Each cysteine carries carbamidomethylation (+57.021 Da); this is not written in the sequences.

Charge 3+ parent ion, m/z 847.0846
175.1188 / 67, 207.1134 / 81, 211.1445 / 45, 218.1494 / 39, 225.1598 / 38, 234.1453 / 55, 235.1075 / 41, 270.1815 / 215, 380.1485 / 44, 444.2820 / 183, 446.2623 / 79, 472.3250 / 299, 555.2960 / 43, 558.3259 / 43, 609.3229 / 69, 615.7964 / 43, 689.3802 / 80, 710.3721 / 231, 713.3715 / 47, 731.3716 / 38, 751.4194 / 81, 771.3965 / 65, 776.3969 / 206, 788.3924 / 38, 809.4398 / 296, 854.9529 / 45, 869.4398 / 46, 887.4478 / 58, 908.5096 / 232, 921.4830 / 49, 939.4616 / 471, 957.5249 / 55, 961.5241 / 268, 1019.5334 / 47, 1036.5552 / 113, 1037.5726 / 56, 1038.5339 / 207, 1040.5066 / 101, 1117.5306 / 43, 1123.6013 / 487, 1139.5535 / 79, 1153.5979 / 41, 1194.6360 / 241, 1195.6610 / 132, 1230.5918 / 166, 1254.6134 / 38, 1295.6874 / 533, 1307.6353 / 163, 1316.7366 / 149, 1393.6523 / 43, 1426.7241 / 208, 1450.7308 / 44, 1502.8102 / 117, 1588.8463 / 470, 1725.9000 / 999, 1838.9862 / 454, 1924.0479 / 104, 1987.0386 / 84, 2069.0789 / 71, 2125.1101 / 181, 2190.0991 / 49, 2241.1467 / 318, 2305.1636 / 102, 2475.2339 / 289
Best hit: YADGFM[+15.9949]IHSGQPTRDFIDIAIR
Confidence: fairly high
Alternative assignments: none close
Elemental formula: C113H171N31O34S; Monoisotopic mass: 2538.2325 Da; Cleavages seen: 9 of 21; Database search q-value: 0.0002
Peak annotations: y1 = 175.1188 | a2 = 207.1134 | b2 = 235.1075 | y4 = 472.3250 | y13 2+ = 751.4194 | y15-NH3 2+ = 854.9529 | b20-H2O 2+ = 1117.5306 | y11 = 1316.7366 | y14 = 1588.8463 | y15 = 1725.9000 | y16 = 1838.9862 | y19 = 2190.0991 | y20-CH4SO = 2241.1467 | y20 = 2305.1636

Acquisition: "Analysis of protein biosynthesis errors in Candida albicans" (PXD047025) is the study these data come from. The sample derives from Candida albicans. Sample conditions: strain: T0; genotype: wild type; material: cells; medium: YPD; time: exponential phase (OD 1.0-1.5). The protein sample was treated with trypsin for digestion. MS instrument: Q Exactive.